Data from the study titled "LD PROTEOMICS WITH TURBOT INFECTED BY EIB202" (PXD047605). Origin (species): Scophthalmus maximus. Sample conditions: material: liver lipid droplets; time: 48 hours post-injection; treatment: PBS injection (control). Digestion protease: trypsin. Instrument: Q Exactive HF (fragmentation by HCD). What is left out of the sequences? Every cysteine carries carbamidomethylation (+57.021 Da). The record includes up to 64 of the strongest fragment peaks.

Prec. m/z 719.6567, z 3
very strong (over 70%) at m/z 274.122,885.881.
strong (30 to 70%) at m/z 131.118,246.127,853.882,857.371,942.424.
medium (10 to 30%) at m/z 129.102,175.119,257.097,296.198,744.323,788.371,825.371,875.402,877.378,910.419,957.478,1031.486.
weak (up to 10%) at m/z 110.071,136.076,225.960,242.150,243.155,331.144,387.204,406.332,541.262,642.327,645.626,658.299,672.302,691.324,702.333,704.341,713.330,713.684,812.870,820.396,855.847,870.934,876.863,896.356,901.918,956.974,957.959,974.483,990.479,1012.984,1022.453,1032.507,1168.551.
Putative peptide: LCIGPEGDM[+15.9949]HGVSPGECAVR 0.99
Modified residues: oxidation on M9
Precursor mass error: +1.6 ppm
Matched intensity: 69%
Backbone bonds with an ion: 13 of 19
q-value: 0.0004
Order taken from the database: P5-E6, G7-D8, G15-V19
Peak annotations: y17++ = 885.881, b2 = 274.122, y18++ = 942.424, y16++ = 857.371, y17-CH4SO++ = 853.882, a2 = 246.127, y7 = 788.371, y18-CH4SO++ = 910.419, y8 = 875.402, y10 = 1031.486, y14++ = 744.323, y16-CH4SO++ = 825.371, y1 = 175.119, y17-NH3++ = 877.378, y19++ = 1022.453, y12++ = 658.299, immonium H = 110.071, y9 = 974.483, b3 = 387.204, y6 = 691.324, y11 = 1168.551, CIG internal = 331.144